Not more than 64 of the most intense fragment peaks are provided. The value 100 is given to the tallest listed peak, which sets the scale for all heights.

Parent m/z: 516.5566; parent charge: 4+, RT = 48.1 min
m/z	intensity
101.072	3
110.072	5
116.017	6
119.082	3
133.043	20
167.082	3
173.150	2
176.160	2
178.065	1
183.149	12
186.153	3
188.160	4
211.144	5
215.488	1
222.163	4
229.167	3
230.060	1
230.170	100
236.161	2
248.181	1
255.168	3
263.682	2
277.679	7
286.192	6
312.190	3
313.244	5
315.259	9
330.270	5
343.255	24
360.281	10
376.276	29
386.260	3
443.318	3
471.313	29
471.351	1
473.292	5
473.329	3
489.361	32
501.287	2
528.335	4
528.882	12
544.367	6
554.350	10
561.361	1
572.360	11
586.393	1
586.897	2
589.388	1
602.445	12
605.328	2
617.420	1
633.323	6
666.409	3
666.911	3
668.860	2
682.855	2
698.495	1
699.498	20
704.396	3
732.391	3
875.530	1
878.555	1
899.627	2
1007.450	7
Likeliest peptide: [+229.1629]-LQTC[+57.0215]C[+57.0215]DK[+229.1629]PLLK[+229.1629]
Match probability: 99%
Modified residues: a TMT 6/10/11-plex tag on the N-terminus, carbamidomethylation on C4, carbamidomethylation on C5, a TMT 6/10/11-plex tag on K7 and a TMT 6/10/11-plex tag on K11; Elemental formula: C82[13C]12H162N19[15N]3O24S2; Precursor mass error: +4.1 ppm; Share of listed intensity explained: 77%; Backbone bonds with an ion: 10 of 10; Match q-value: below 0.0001; From protein: Albumin (Alb, P07724); Protein positions: 299-309; Neutral mass: 2062.197 Da
What each peak is:
| m/z | ion |
|---|---|
| 230.170 | intact tag |
| 489.361 | y2 |
| 376.276 | y1 |
| 471.313 | b2 |
| 343.255 | b1 |
| 699.498 | y4 |
| 133.043 | Imm-C(cam) |
| 602.445 | y3 |
| 183.149 | internal-PL-CO |
| 528.882 | y5++ |
| 572.360 | b3 |
| 554.350 | b3-H2O |
| 315.259 | a1 |
| 1007.450 | b6 |
| 633.323 | internal-C[+57.0215]DK[+229.1629] |
| 544.367 | a3 |
| 211.144 | internal-PL |
| 473.292 | internal-DK[+229.1629] |
| 666.911 | y7++ isotope |
| 443.318 | a2 |
| 666.409 | y7++ |
| 732.391 | b4 |
| 704.396 | a4 |
| 101.072 | Imm-Q |
| 682.855 | b7++ |
| 471.351 | y2-H2O |
| 586.393 | y6++ |

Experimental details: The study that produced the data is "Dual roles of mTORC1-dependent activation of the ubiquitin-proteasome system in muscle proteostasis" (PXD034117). Organism of origin: Mus musculus. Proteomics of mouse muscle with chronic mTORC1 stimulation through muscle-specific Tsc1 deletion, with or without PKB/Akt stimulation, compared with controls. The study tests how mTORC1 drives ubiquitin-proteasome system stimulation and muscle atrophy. Sample details: material: skeletal muscle. Peptides were produced with trypsin as the protease. Acquisition was done on Q Exactive HF.